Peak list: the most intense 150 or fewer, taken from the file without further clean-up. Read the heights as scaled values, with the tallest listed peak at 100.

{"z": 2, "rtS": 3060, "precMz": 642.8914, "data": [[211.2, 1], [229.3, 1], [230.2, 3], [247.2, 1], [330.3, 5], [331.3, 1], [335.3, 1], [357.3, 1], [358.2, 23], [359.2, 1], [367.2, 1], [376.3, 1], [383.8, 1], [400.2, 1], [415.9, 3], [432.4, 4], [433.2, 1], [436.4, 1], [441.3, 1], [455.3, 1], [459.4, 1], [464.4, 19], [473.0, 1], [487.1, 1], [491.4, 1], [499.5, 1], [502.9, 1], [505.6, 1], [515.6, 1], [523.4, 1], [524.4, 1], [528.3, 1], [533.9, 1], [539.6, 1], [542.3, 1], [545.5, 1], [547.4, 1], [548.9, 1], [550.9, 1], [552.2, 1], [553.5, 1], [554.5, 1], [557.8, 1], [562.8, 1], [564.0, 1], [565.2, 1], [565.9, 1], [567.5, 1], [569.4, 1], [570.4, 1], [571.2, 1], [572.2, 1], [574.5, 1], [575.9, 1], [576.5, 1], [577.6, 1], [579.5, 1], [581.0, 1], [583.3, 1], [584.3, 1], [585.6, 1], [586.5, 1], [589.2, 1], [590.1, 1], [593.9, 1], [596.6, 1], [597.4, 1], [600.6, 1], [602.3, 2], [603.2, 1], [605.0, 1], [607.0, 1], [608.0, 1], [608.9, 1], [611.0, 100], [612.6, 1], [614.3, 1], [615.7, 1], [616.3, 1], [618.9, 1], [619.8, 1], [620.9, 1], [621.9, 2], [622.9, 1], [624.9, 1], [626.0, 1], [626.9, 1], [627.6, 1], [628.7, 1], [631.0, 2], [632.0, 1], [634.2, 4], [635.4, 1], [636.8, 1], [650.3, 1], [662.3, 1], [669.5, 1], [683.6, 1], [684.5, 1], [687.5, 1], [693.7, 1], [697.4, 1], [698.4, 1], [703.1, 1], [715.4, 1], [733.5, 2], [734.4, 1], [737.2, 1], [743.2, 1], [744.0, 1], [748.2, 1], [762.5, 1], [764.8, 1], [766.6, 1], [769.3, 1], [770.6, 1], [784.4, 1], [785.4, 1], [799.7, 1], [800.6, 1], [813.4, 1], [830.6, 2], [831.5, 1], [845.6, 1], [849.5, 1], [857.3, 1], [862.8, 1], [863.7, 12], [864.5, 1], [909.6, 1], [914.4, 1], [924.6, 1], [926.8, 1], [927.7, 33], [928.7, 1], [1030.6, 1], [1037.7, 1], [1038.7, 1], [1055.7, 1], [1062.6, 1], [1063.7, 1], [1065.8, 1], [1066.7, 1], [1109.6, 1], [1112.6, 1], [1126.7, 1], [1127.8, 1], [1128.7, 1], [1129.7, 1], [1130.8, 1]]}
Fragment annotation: y5 830.6; y5²⁺ 415.9; y6 927.7; y6²⁺ 464.4; b1 358.2; a1 330.3; b1 isotope 359.2; y5 isotope 831.5; y6 isotope 928.7
Leading candidate: (+229.16)-QPPPLM(+15.99)K(+229.16) (moderate); alternatively (+229.16)-QPPSRNK(+229.16) (very low)
Another sequence also explains some of the peaks.

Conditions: The sample was sourced from Homo sapiens. Experimental condition: run type: fraction series; strain: Jurkat; material: cells; health: T-cell acute lymphoblastic leukemia cell line; time: 4 hours; tmt channels: vehicle (DMSO) x3, ALV1 1 µM, ALV2 1 µM; fraction: 20. Enzyme: trypsin. How were the spectra acquired? On Orbitrap Fusion Lumos, using CID. Low-resolution MS/MS; allow 0.5 m/z on fragment masses.